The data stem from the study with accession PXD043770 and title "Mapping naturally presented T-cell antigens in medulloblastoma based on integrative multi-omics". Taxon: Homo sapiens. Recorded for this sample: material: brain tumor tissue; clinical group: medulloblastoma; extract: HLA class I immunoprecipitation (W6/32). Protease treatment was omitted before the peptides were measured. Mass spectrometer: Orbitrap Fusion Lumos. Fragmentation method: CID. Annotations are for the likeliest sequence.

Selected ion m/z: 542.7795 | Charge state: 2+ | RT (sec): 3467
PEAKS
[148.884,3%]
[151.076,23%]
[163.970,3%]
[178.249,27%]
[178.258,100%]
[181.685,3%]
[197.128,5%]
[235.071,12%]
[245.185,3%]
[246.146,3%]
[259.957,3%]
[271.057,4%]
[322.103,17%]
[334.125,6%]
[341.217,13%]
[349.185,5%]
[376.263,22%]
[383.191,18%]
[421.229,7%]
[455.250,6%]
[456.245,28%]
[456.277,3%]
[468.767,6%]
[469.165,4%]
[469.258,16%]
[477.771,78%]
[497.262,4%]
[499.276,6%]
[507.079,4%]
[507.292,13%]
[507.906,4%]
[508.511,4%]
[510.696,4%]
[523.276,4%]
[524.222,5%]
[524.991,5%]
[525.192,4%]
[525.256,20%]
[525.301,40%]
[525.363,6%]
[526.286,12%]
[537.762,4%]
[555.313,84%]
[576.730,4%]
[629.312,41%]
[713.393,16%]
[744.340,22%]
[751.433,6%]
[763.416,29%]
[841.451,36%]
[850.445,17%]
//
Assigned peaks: 334.13: y3 | 341.22: b4 | 383.19: int. PVGE | 456.25: b5 | 555.31: b6 | 629.31: y6 | 744.34: y7 | 751.43: b8
First choice: GAIVDVPVGEE
Confidence: 0.90
Close rivals: none
Calculated monoisotopic mass: 1083.5448 Da | Error: -0.3 ppm | Matched intensity: 27% | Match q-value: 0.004 | Protein's organism: Homo sapiens | Neutral mass: 1083.544 Da | Order not shown by the fragments: G1-V4, P7-V8, G9-E11